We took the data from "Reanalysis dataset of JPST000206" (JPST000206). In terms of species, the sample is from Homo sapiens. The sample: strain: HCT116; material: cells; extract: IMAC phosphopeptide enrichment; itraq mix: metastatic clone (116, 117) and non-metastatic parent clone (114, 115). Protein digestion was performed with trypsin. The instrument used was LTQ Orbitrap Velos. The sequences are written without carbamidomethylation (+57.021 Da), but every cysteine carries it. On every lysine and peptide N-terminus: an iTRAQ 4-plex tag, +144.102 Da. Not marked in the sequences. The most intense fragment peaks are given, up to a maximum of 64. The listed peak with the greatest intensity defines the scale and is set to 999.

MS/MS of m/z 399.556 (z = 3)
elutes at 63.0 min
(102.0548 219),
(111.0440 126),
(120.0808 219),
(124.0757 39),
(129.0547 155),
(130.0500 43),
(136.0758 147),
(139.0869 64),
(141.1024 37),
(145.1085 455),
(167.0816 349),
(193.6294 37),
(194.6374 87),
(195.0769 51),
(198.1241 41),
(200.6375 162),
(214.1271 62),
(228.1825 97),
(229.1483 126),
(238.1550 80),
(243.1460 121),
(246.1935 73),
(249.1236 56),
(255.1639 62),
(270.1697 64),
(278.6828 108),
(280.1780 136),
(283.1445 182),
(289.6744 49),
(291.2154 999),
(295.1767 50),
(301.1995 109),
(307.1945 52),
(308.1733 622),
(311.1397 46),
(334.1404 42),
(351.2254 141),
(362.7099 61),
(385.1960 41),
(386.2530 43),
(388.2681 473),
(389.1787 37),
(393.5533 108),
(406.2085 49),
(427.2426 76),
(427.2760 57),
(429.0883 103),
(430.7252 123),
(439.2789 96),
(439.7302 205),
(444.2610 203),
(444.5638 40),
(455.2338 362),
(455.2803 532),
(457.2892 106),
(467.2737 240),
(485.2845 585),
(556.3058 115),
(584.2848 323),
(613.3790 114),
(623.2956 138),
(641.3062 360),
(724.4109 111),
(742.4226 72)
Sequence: LQT(ph)IEPK, medium
Observed mass: 1195.646 Da
Peak identities:
y(1): 291.2154
y(2): 388.2681
y(2)++: 194.6374
y(5)++: 406.2085
b(2): 386.2530
precursor-H2O+++: 393.5533
immonium E: 102.0548
tag ion: 145.1085